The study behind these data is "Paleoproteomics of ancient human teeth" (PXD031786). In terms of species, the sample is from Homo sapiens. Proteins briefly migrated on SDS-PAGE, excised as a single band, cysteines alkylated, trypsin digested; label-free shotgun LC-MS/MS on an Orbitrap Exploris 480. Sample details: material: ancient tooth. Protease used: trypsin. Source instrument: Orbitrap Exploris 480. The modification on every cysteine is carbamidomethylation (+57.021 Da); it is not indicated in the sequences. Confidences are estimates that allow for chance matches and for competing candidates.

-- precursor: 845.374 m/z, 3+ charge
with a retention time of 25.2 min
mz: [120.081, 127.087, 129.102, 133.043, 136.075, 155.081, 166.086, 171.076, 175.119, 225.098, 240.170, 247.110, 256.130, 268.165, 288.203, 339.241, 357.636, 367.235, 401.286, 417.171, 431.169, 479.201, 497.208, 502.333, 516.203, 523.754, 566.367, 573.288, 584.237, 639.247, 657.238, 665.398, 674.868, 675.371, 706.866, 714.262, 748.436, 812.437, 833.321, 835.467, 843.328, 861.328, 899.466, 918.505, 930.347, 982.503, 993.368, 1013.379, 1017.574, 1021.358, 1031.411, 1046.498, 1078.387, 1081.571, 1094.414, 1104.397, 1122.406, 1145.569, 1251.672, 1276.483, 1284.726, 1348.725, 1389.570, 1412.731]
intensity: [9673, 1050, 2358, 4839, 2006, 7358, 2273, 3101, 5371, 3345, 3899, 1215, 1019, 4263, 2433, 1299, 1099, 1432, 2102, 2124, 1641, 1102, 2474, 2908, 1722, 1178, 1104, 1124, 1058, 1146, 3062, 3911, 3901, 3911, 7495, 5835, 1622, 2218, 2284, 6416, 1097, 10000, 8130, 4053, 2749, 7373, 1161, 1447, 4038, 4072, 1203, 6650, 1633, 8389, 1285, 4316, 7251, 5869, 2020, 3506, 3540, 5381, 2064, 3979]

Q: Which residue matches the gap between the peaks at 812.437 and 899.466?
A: Observed 87.029, residue mass 87.032, matched to serine (S).

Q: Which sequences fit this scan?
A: SHGSQCGFCTPGIVM[Oxidation]SM[Oxidation]YTLLR 90%

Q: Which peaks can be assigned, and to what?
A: 861.33 b8 | 120.08 Imm-F | 1081.57 y9-CH4SO | 899.47 y7 | 706.87 y12(2+) | 982.50 y8-CH4SO | 155.08 internal-PG | 1122.41 b10 | 1046.50 y8 | 835.47 y7-CH4SO | 1145.57 y9 | 714.26 b7 | 1348.73 y12-CH4SO | 175.12 y1 | 133.04 Imm-C(cam) | 1104.40 b10-H2O | 268.17 internal-PGI | 1021.36 b9 | 1412.73 y12 | 665.40 y5 | 675.37 y12-CH4SO(2+) iso1 | 674.87 y12-CH4SO(2+) | 1276.48 b12 | 225.10 b2 | 657.24 b6 | 502.33 y4 | 497.21 b5 | 288.20 y2 | 812.44 y6 | 401.29 y3 | 1389.57 b13 | 1251.67 y11-CH4SO | 136.08 Imm-Y | 431.17 b8(2+) | 748.44 y6-CH4SO | 367.24 internal-PGIV | 1094.41 a10 | 247.11 internal-VM[Oxidation] | 523.75 y8(2+) | 993.37 a9 | 573.29 y9(2+) | 479.20 b5-H2O | 357.64 b7(2+) | 843.33 b8-H2O | 127.09 internal-PG-CO | 256.13 internal-TPG

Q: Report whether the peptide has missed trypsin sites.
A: Missed sites: 0.

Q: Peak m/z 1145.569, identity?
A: m/z 1145.569, ion y9, the last 9 residues (VMSMYTLLR), charge 1+.

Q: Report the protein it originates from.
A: Xanthine dehydrogenase/oxidase (XDH, P47989), residues 108 to 129.